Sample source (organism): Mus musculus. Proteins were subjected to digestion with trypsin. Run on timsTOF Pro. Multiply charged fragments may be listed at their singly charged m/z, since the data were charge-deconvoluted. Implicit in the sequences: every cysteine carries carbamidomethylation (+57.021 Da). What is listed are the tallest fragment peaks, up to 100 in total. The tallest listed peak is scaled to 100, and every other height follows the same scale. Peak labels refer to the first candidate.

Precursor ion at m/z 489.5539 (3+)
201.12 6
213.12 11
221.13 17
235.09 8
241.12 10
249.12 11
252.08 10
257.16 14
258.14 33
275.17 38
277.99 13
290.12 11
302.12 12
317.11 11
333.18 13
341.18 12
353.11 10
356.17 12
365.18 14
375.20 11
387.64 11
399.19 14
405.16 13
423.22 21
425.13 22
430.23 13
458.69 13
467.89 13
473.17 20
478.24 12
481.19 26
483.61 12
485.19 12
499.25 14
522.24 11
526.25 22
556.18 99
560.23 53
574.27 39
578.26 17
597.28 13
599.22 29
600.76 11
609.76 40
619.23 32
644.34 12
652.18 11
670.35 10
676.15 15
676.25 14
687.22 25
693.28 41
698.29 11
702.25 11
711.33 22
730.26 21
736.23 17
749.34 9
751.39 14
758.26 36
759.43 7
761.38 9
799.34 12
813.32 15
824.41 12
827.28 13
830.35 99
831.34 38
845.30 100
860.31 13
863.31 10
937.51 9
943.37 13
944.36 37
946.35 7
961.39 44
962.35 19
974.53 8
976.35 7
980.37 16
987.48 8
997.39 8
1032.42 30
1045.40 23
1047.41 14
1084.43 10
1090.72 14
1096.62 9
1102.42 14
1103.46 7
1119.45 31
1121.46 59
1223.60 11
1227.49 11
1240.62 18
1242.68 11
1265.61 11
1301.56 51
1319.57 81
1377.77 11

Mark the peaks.
275.17  y(2) +QK
693.28  y(6)
830.35  y(7) +H
961.39  y(8) +M
481.19  y(8) 2+
1032.42  y(9) +A
1119.45  y(10) +S
560.23  y(10) 2+
609.76  y(11) 2+ +V
1319.57  y(12) +T
257.16  y(2)-H2O
258.14  y(2)-NH3
619.23  y(5)-NH3
813.32  y(7)-NH3
943.37  y(8)-H2O
944.36  y(8)-NH3
1102.42  y(10)-NH3
600.76  y(11)-H2O 2+
1301.56  y(12)-H2O
221.13  a(2)

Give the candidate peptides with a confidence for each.
FTVSAMHGDMDQK [confident, 99%]

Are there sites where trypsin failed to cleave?
None.

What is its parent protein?
Eukaryotic initiation factor 4A-I (Eif4a1, P60843), residues 297 to 309.

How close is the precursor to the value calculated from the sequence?
The error is +4.7 ppm relative to the theoretical m/z of 489.5516.